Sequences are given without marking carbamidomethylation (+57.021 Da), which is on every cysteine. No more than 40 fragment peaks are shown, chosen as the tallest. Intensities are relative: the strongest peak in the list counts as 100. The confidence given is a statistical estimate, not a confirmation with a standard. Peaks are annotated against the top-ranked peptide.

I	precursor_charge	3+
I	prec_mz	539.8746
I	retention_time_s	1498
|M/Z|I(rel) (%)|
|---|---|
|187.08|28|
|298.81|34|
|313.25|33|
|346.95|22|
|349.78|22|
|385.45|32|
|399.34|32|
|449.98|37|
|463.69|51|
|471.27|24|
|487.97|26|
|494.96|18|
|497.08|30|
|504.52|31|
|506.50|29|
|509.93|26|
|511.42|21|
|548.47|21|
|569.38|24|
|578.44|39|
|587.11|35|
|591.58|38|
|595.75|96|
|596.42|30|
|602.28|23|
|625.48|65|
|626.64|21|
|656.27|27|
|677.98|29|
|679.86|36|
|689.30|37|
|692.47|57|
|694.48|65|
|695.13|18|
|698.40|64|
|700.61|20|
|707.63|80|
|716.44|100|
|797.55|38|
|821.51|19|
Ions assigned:
716.44	b12++
698.40	b6
692.47	y6
578.44	y5 or b10++
797.55	b7
399.34	b7++
385.45	b3
187.08	y2
569.38	b5
349.78	b6++
821.51	y7
First choice: SHCIAEVENDEM[Oxidation]PA
Probability: 99%
Chemical formula: C64H100N18O27S2
Error: -26.4 ppm
Bonds covered: 6 of 13
From protein: Albumin (ALB, P02768)
Precursor neutral mass: 1616.602 Da

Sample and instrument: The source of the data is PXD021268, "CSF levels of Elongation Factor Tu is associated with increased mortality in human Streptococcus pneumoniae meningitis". Sample species: Homo sapiens. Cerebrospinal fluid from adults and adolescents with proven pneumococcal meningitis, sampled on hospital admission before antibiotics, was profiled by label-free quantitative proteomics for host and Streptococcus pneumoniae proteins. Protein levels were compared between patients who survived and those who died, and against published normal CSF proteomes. Sample conditions: material: cerebrospinal fluid; clinical group: pneumococcal meningitis; time: hospital admission, before antibiotics. Proteins were cut into peptides with trypsin. Fragmentation was carried out by CID, with LTQ Orbitrap as the instrument. Fragment m/z values are accurate only to about 0.5.